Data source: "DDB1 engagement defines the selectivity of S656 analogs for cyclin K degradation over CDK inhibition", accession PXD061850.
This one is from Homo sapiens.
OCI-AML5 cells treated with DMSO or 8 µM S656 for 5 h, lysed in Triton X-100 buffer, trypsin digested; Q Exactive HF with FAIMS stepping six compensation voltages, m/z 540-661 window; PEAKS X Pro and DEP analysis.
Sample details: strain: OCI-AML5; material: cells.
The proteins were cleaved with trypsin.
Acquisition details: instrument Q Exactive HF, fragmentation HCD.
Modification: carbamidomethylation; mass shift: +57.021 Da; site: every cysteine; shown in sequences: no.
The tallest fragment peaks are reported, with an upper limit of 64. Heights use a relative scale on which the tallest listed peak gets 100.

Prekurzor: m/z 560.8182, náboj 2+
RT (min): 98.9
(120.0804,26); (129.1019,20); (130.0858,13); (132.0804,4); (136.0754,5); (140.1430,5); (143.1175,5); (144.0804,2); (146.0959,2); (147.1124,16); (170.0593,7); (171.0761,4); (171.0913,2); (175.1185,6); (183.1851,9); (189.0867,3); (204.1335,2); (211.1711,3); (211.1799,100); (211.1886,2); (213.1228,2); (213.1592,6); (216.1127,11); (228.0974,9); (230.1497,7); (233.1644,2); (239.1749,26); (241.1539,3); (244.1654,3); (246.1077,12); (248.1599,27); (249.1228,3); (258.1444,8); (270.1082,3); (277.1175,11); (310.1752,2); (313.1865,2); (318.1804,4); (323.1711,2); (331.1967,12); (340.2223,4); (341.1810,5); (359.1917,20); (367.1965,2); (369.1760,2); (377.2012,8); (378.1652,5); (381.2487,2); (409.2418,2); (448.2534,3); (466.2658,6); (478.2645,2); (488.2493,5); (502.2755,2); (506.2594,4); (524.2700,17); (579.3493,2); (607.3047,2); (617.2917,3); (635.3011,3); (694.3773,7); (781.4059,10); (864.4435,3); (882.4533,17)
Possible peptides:
#1 [Delta:H(2)C(2)]-VLTSGIFETK (prob. 85%)
Mods: an acetaldehyde adduct on the N-terminus; Monoisotopic mass: 1119.6176 Da; Bonds covered: 7 of 9; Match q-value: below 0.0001; Taxon: Homo sapiens; Stretches of unproven order: V1-L2, G5-I6
Annotation: 120.0804 = imm F, 129.1019 = y(1)-18, 130.0858 = y(1)-17, 147.1124 = y(1), 171.0761 = int. TS-18, 189.0867 = int. TS, 211.1799 = a(2), 228.0974 = int. TSG-18, 230.1497 = y(2)-18, 239.1749 = b(2), 246.1077 = int. TSG, 248.1599 = y(2), 249.1228 = int. FE-28, 258.1444 = int. SGI, 277.1175 = int. FE, 310.1752 = y(5)-18^2, 318.1804 = int. GIF, 340.2223 = b(3), 359.1917 = y(3)-18, 377.2012 = y(3), 378.1652 = int. FET, 409.2418 = b(4)-18, 466.2658 = b(5)-18, 506.2594 = y(4)-18, 524.2700 = y(4), 579.3493 = b(6)-18, 694.3773 = y(6), 781.4059 = y(7), 864.4435 = y(8)-18, 882.4533 = y(8)